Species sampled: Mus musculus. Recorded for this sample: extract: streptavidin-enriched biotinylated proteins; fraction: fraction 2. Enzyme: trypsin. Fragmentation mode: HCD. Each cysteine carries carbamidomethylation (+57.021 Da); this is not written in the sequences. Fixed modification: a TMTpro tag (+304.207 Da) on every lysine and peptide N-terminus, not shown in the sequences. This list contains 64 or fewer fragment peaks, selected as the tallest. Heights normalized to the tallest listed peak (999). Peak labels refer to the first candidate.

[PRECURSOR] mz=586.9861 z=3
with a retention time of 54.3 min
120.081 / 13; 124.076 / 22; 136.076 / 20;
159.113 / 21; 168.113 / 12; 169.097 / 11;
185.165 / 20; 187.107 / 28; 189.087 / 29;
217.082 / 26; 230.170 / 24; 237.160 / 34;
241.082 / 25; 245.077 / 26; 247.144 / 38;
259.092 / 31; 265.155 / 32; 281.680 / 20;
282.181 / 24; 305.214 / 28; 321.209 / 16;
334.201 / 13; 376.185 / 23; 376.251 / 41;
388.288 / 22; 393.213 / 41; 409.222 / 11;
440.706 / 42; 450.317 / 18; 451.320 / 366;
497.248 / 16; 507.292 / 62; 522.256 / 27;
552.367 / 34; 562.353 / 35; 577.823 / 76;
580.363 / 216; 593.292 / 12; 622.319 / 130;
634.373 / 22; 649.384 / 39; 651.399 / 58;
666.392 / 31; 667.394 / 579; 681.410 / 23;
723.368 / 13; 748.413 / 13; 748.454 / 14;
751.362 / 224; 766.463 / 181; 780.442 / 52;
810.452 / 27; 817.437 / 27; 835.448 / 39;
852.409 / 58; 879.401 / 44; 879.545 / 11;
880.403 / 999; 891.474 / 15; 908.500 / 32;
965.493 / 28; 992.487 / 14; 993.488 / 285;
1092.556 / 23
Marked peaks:
159.11 int VS-CO
169.10 int VS-H2O
187.11 int VS
189.09 int SE-CO
217.08 int SE
241.08 int EE-H2O
245.08 int DE
259.09 int EE
281.68 y2-H2O++
305.21 intact tag
334.20 y3++
376.25 b1+
451.32 y1+
507.29 b2+
562.35 y2-H2O+
580.36 y2+
622.32 b3+
649.38 y3-H2O+
667.39 y3+
723.37 a4+
748.45 y4-H2O+
751.36 b4+
766.46 y4+
852.41 a5+
879.55 y5+
880.40 b5+
965.49 a6+
993.49 b6+
1092.56 b7+
Shortlist:
  AMDEEIVSEK, probability 99%
PTMs: only the fixed ones; Elemental formula: C63[13C]14H129N13[15N]4O26S; Mass error: -0.1 ppm; Explained intensity: 79%; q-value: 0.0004; Taxon: Mus musculus; Order not fixed by the main ion series: none